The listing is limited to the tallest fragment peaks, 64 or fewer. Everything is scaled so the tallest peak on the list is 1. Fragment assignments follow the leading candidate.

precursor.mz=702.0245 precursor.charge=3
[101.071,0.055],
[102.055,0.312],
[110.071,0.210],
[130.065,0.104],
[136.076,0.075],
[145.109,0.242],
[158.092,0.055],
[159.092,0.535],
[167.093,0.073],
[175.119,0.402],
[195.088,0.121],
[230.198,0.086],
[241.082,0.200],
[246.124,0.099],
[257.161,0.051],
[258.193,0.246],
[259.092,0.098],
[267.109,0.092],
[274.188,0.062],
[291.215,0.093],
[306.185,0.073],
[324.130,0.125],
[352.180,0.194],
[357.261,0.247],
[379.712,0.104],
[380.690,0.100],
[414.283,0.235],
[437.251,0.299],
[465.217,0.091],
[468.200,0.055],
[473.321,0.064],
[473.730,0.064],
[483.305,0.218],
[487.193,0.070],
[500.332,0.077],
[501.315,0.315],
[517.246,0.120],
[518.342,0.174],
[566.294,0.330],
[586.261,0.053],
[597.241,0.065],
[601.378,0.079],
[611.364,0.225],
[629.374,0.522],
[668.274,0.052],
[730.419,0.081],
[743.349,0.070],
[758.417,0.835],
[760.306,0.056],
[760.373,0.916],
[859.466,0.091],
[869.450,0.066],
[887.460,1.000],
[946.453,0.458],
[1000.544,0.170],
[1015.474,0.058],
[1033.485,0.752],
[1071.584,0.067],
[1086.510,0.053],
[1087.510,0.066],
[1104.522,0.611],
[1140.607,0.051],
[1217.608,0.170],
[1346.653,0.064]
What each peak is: 175.119 y1 +R | 274.188 y2 +V | 437.251 y3 +Y | 566.294 y4 +E | 352.180 y5++ +H | 760.373 y6 +G | 380.690 y6++ | 946.453 y7 +W | 473.730 y7++ | 1033.485 y8 +S | 517.246 y8++ | 1104.522 y9 +A | 1217.608 y10 +L | 1346.653 y11 +E | 258.193 b1 +(+144.10)-L | 357.261 b2 +V | 414.283 b3 +G | 501.315 b4 +S | 629.374 b5 +Q | 758.417 b6 +E | 887.460 b7 +E | 1000.544 b8 +L | 1071.584 b9 +A | 158.092 y1-NH3 | 257.161 y2-NH3 | 743.349 y6-NH3 | 465.217 y7-NH3++ | 1015.474 y8-H2O | 1086.510 y9-H2O | 483.305 b4-H2O | 611.364 b5-H2O | 869.450 b7-H2O | 1140.607 b10-H2O | 230.198 a1 | 473.321 a4 | 601.378 a5 | 730.419 a6 | 859.466 a7 | 167.093 internal-GH-CO | 195.088 internal-GH | 241.082 internal-EE-H2O | 259.092 internal-EE | 267.109 internal-HE | 324.130 internal-GHE | 468.200 internal-SWGH | 487.193 internal-GHEY | 101.071 immonium Q | 102.055 immonium E | 110.071 immonium H | 136.076 immonium Y | 159.092 immonium W | 145.109 intact tag | 1087.510 y9-H2O M+1
Possible identities:
- (+144.10)-LVGSQEELASWGHEYVR [99%]
PTMs: an iTRAQ 4-plex tag on the N-terminus | Elemental formula: C91[13C]3H142N25[15N]O29 | Monoisotopic mass: 2103.0507 Da | Error: +0.5 ppm | Taxon: Mus musculus

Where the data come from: Sample from Mus musculus. Sample conditions: material: sperm; itraq mix: Cmtm4 knockout and wild type. The proteins underwent trypsin digestion. Mass spectrometer used: Q Exactive.